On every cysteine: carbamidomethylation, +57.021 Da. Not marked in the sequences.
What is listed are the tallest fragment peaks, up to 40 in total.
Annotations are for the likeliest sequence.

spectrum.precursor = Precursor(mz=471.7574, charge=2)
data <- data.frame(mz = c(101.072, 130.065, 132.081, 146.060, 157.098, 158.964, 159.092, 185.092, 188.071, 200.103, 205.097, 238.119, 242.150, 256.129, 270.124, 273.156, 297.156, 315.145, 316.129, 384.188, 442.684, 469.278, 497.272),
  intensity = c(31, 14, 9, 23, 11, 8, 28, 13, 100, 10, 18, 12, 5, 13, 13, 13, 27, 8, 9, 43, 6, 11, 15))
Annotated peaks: 101.072: Q immonium | 157.098: a2 | 159.092: W immonium | 185.092: b2 | 205.097: y1 | 238.119: b3-H2O | 256.129: b3 | 297.156: PAQ internal | 315.145: y2-H2O | 316.129: y2-NH3 | 384.188: b4 | 469.278: a5 | 497.272: b5
Possible identities:
1. SPAQILQW, 99%
Formula: C44H67N11O12
Theoretical neutral mass: 941.4971 Da
Precursor error: +3.4 ppm
Intensity explained: 54%
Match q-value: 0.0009
Protein's organism: Bos taurus
Neutral mass: 941.500 Da
Order not shown by the fragments: S1-P2, L6-Q7

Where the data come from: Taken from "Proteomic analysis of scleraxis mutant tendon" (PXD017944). The analysed material came from Mus musculus. Experimental condition: material: plantaris tendon; genotype: wild type; treatment: mechanical overload; time: 7 days overload; extract: 4 M guanidine-HCl soluble fraction. Proteins were proteolysed with trypsin. Data acquired on Q Exactive.